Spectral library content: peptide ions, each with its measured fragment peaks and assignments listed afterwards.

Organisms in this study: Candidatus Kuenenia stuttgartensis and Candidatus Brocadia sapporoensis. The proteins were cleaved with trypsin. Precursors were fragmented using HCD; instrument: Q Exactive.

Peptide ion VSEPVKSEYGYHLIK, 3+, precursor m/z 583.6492
129.067	11	?
129.103	100	y1-H2O
130.087	25	y1-NH3
136.076	94	immonium Y
141.103	15	?
147.114	32	y1
157.097	8	?
159.114	20	a2
169.098	20	b2-H2O
169.134	37	PV-CO internal
173.129	8	?
175.120	33	?
185.165	10	?
187.109	21	b2
187.145	11	y3(2+)
189.087	13	SE-CO internal
197.129	22	PV internal
199.109	8	?
201.124	8	?
215.140	18	?
217.083	8	SE internal
243.135	10	?
247.109	9	?
249.161	9	?
251.151	9	HL internal
258.182	12	?
260.198	12	y2
312.179	21	?
319.066	9	?
325.225	9	PVK internal
326.196	9	?
484.229	13	?
571.323	8	?
639.311	8	?
702.303	8	?
717.399	9	y12(2+)
730.427	9	y6
737.836	13	?
1109.570	22	y9
1237.665	10	y10
Certainty: 0.99